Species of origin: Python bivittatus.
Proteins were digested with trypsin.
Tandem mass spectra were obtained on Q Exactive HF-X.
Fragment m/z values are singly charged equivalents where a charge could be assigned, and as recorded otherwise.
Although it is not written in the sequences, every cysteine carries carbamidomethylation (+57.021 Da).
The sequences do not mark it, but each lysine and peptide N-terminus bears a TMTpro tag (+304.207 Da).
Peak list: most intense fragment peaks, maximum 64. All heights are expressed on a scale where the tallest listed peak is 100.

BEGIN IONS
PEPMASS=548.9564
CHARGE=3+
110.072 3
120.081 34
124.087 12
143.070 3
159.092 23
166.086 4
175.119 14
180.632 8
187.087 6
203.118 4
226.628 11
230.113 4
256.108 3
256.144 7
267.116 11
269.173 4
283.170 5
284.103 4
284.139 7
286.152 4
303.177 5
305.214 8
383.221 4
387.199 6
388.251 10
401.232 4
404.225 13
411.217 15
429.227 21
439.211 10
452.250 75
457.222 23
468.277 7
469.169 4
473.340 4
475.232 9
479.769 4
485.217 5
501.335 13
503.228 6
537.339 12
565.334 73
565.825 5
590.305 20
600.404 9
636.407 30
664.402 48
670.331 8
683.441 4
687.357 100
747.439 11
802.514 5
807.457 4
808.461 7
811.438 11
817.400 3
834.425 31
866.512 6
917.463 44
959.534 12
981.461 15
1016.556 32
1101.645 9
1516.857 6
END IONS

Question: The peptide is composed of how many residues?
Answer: Residues: 10.

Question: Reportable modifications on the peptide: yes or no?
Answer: Yes, the peptide has oxidation on M1 and oxidation on M4.

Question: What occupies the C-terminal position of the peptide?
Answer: Arginine, R.

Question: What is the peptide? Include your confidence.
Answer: {"M(+15.99)LVM(+15.99)FPWTQR": "99%"}

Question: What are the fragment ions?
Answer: 175.119 y1 +R, 303.177 y2 +Q, 404.225 y3 +T, 590.305 y4 +W, 687.357 y5 +P, 834.425 y6 +F, 981.461 y7 +M(+15.99), 452.250 b1 +M(+15.99), 565.334 b2 +L, 664.402 b3 +V, 811.438 b4 +M(+15.99), 286.152 y2-NH3, 387.199 y3-NH3, 670.331 y5-NH3, 817.400 y6-NH3, 917.463 y7-CH4SO, 501.335 b2-CH4SO, 600.404 b3-CH4SO, 747.439 b4-CH4SO, 537.339 a2, 636.407 a3, 230.113 TQ internal, 256.144 PW-CO internal, 284.139 PW internal, 120.081 imm(F), 159.092 imm(W), 305.214 intact tag

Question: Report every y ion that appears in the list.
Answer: y1, y2, y3, y4, y5, y6 and y7.

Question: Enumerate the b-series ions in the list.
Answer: b1, b2, b3 and b4.